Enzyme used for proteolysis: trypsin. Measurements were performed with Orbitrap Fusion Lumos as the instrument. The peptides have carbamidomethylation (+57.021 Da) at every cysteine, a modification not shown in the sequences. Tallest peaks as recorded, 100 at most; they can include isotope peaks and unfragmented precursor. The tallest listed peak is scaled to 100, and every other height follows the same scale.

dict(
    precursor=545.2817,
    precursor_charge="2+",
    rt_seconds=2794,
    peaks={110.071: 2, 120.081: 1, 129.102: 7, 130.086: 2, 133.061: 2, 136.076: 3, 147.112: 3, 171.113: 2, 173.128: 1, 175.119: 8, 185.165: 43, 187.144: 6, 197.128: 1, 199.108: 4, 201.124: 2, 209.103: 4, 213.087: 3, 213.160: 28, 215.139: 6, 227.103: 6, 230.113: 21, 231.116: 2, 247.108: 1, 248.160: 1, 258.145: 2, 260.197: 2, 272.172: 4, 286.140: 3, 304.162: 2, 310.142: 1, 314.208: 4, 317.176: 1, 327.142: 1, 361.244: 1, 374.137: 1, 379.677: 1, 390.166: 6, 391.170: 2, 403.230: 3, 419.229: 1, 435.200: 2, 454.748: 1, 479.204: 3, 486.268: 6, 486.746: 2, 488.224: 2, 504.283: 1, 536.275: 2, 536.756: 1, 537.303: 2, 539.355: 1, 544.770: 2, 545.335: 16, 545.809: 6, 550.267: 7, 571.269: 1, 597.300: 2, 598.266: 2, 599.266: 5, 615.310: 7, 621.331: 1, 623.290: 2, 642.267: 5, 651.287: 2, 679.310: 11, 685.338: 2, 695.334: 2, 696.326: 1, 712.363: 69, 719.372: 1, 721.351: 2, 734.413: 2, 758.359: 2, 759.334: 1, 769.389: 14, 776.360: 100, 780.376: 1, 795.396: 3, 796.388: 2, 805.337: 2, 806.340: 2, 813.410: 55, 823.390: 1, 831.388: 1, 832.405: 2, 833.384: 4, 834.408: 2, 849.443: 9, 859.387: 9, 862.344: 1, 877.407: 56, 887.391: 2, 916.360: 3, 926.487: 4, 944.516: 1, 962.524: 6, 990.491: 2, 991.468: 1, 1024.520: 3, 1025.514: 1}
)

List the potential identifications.
VITPEM[Oxidation]VER [firm, 99%]

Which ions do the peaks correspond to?
175.12 is y_1; 304.16 is y_2; 403.23 is y_3; 550.27 is y_4; 679.31 is y_5; 776.36 is y_6; 877.41 is y_7; 990.49 is y_8; 213.16 is b_2; 314.21 is b_3; 486.27 is y_4-CH4SO; 615.31 is y_5-CH4SO; 712.36 is y_6-CH4SO; 758.36 is y_6-H2O; 759.33 is y_6-NH3; 379.68 is y_6-H2O²⁺; 813.41 is y_7-CH4SO; 486.75 is y_8-H2O²⁺; 185.17 is a_2; 536.28 is p-H2O²⁺; 171.11 is internal TP-CO; 187.14 is internal IT-CO; 197.13 is internal IT-H2O; 199.11 is internal TP; 215.14 is internal IT; 227.10 is internal PE; 374.14 is internal PEM[Oxidation]

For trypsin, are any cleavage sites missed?
No, none.

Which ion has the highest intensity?
The ion observed at m/z 776.360 is y_6. It represents the last 6 residues (PEMVER), charge 1+.